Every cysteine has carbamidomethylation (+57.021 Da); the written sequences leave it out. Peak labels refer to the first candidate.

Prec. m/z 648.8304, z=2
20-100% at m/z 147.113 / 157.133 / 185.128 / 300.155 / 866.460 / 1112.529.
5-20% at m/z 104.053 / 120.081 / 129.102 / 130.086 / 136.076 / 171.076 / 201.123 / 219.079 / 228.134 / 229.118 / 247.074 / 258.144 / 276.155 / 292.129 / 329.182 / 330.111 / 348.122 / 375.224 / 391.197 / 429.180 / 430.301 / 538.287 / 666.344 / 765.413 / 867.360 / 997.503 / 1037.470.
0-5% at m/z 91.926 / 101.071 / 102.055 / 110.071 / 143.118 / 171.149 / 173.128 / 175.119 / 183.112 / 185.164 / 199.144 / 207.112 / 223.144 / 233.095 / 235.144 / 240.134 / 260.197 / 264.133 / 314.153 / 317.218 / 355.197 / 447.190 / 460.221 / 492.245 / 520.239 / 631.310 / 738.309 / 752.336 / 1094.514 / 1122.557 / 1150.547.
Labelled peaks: 147.11: y1 +K, 276.16: y2 +E, 375.22: y3 +V, 538.29: y4 +Y, 666.34: y5 +Q, 765.41: y6 +V, 866.46: y7 +T, 997.50: y8 +M, 1112.53: y9 +D, 185.13: b2 +AL, 300.16: b3 +D, 631.31: b6 +MTV, 1150.55: b10, 129.10: y1-H2O, 130.09: y1-NH3, 258.14: y2-H2O, 1094.51: y9-H2O, 157.13: a2, 173.13: TV-CO internal, 183.11: TV-H2O internal, 201.12: TV internal, 219.08: DM-CO internal, 228.13: VQ internal, 229.12: LD internal, 233.10: MT internal, 247.07: DM internal, 264.13: QY-CO internal, 292.13: QY internal, 329.18: TVQ internal, 330.11: DMT-H2O internal, 348.12: DMT internal, 391.20: VQY internal, 447.19: DMTV internal, 460.22: MTVQ internal, 492.25: TVQY internal, 520.24: QYVE internal, 101.07: imm Q, 102.06: imm E, 104.05: imm M, 136.08: imm Y
Likeliest peptide: ALDMTVQYVEK
Estimated probability: 99%
Chemical formula: C57H93N13O19S
Theoretical neutral mass: 1295.6431 Da
Precursor mass error: +2.4 ppm
Explained intensity: 82%
Source protein: Protein RecA (recA, B5Y8R3)
Protein's organism: Coprothermobacter proteolyticus
Observed mass: 1295.646 Da
Order not shown by the fragments: A1-L2

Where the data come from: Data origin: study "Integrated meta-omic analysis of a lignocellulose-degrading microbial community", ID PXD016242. For digestion, trypsin was used. Data were collected with HCD fragmentation on Q Exactive.